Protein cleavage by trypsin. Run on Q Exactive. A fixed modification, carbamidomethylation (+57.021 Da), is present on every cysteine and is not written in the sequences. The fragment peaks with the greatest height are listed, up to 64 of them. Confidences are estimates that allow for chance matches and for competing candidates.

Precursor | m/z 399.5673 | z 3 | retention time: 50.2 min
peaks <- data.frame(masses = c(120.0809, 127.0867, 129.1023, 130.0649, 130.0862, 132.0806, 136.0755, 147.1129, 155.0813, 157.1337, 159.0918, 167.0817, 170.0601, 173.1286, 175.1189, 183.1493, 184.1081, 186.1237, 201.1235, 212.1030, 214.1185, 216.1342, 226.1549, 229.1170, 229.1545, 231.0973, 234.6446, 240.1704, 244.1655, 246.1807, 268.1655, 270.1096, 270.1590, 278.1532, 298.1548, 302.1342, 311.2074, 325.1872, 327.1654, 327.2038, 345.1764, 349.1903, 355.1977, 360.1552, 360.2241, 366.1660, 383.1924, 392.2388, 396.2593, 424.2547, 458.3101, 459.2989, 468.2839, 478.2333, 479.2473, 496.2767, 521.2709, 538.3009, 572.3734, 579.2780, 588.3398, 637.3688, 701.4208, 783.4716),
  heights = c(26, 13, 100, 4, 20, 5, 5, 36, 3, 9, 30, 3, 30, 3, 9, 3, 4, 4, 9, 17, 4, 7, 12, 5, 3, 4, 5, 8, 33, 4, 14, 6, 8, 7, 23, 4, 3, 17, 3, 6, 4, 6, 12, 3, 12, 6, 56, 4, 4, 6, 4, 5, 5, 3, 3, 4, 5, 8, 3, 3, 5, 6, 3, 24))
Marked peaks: 147.11 y(1), 244.17 y(2), 588.34 y(5), 701.42 y(6), 268.17 b(2), 383.19 b(3), 496.28 b(4), 129.10 y(1)-18, 130.09 y(1)-17, 226.15 y(2)-18, 366.17 b(3)-17, 479.25 b(4)-17, 240.17 a(2), 355.20 a(3), 468.28 a(4), 327.17 int. SKE-18, 345.18 int. SKE
ID: [Delta:H(2)C(2)]-IQDILSKEPK [fairly confident, 90%]
Modified residues: an acetaldehyde adduct on the N-terminus
Precursor error: -1.0 ppm
Bonds covered: 6 of 9
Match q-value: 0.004
Stretches of unproven order: I1-Q2, S6-E8